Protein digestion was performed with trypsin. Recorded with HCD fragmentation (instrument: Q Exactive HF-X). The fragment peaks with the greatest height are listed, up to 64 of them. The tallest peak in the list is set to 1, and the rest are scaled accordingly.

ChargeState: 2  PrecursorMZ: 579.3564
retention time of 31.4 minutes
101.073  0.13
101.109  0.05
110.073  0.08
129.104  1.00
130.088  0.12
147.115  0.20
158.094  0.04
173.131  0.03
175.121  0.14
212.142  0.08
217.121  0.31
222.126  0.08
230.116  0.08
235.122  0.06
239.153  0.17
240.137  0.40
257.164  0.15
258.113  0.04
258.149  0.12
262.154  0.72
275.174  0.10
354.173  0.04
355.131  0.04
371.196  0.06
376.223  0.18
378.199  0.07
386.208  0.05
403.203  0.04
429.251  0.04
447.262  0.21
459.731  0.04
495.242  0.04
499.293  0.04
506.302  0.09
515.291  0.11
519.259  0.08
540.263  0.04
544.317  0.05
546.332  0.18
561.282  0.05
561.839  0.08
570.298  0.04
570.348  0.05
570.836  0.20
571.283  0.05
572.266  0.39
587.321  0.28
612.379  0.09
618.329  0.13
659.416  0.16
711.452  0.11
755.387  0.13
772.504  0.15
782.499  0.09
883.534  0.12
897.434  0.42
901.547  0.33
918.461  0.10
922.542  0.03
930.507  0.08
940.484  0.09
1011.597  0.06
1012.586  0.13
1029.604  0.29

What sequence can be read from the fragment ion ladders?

The precursor's neutral mass is 1156.698 Da, given m/z 579.3564 and charge 2+.

Stepping through the y ions from the C-terminus, beginning from water plus a proton (19.018):
y1 147.115: +128.097 = K
y2 275.174: +128.059 = Q
y3 376.223: +101.049 = T
y4 447.262: +71.039 = A
y5 546.332: +99.070 = V
y6 659.416: +113.084 = L/I
y7 772.504: +113.088 = L/I
y8 901.547: +129.043 = E
y9 1029.604: +128.057 = Q
Spacing between the final y ion and MH+: 128.10 = K

The b series is read from the N-terminus and starts from a proton (1.007):
b2 257.164: +256.157 = a gap, perhaps K + Q
b3 386.208: +129.044 = E
b4 499.293: +113.085 = L/I
b5 612.379: +113.086 = L/I
b6 711.452: +99.073 = V
b8 883.534: +172.082 = a gap, perhaps A + T
b9 1011.597: +128.063 = Q
Beyond the last b ion, up to the whole peptide (MH+, less water): 128.10 = K

Match = KQELLVATQK, mass (calc.) = 1156.682 Da. The ladders do not distinguish L from I.

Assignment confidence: high, 99%
Fragment ions:
- y1-18, 129.104
- b2-17, 240.137
- y8, 901.547
- y9, 1029.604
- y4, 447.262
- precursor-17(2+), 570.836
- y1, 147.115
- y3, 376.223
- y5, 546.332
- b2-18, 239.153
- y6, 659.416
- y7, 772.504
- b2, 257.164
- imm. Q, 101.073
- y9-17, 1012.586
- b8, 883.534
- y2-17, 258.149
- y1-17, 130.088
- b6, 711.452
- y2, 275.174
- b9(2+), 506.302
- b5, 612.379
- int. TQ, 230.116
- b9, 1011.597
- int. QEL, 371.196
- precursor-18(2+), 570.348
- b3, 386.208
- a1, 101.109
- y4-18, 429.251
- int. QE, 258.113
- b4, 499.293